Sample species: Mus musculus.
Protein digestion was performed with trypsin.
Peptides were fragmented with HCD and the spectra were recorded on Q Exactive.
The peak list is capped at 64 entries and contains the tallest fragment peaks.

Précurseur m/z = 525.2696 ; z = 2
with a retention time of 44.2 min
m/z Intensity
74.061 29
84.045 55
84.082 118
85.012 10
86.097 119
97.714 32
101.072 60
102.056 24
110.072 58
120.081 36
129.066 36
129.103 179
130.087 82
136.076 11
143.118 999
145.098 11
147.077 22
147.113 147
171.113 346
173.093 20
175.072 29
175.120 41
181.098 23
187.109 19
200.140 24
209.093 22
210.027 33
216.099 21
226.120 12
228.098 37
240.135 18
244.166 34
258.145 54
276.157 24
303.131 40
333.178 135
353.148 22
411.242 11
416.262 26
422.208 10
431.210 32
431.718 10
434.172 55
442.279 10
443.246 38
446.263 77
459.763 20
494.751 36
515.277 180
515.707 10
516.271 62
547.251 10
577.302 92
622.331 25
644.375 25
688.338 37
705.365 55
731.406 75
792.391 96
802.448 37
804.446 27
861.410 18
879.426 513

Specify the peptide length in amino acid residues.
Length: 10 residues.

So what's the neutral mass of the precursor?
From (m/z − 1.00728) × 2 we get 1048.525 Da.

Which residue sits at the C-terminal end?
K (lysine).

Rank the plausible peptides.
AVSSQMIGQ[+0.9840]K (confident, 99%)

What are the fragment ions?
84.045 is imm Q-NH3, 84.082 is imm K-NH3, 86.097 is imm L/I, 101.072 is imm Q, 129.103 is y1-H2O, 130.087 is y1-NH3, 143.118 is a2, 147.077 is int(SS-CO), 147.113 is y1, 171.113 is b2, 175.072 is int(SS), 187.109 is int(VS), 216.099 is int(SQ), 240.135 is b3-H2O, 258.145 is b3, 276.157 is y2, 303.131 is int(SSQ), 333.178 is y3, 431.210 is y8-H2O^2+, 434.172 is int(SSQM), 446.263 is y4, 577.302 is y5, 688.338 is y6-NH3, 705.365 is y6, 792.391 is y7, 861.410 is y8-H2O, 879.426 is y8

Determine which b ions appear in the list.
b2 and b3.

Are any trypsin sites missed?
Missed cleavages: none.

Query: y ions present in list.
y1, y2, y3, y4, y5, y6, y7 and y8.

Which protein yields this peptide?
Succinate--CoA ligase [ADP-forming] subunit beta, mitochondrial (Sucla2, Q9Z2I9), residues 130 to 139.